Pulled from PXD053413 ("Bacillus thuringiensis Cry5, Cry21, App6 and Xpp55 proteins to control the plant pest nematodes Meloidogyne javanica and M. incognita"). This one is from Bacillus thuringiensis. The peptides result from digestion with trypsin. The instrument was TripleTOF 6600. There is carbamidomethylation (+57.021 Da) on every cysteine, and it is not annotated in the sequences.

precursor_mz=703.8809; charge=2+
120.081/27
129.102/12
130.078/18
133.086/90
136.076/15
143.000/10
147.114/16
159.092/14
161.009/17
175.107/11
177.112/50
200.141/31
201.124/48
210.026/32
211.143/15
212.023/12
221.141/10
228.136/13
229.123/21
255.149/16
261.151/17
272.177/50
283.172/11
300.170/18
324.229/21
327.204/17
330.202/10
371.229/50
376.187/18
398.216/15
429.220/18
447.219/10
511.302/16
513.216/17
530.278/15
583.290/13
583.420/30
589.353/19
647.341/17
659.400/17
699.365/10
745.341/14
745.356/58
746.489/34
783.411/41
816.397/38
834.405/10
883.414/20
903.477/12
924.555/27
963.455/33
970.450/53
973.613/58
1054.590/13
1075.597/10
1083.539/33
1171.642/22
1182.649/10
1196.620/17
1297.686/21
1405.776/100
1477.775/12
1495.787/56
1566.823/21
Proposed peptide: LPLLSEDTISYR
Estimated confidence: strong
Calculated monoisotopic mass: 1405.7453 Da; Neutral mass: 1405.747 Da; Order not shown by the fragments: E6-R12
Assignments: {"883.414": "y7", "970.450": "y8", "1083.539": "y9", "1196.620": "y10", "647.341": "y11++", "211.143": "b2", "324.229": "b3", "136.076": "imm. Y"}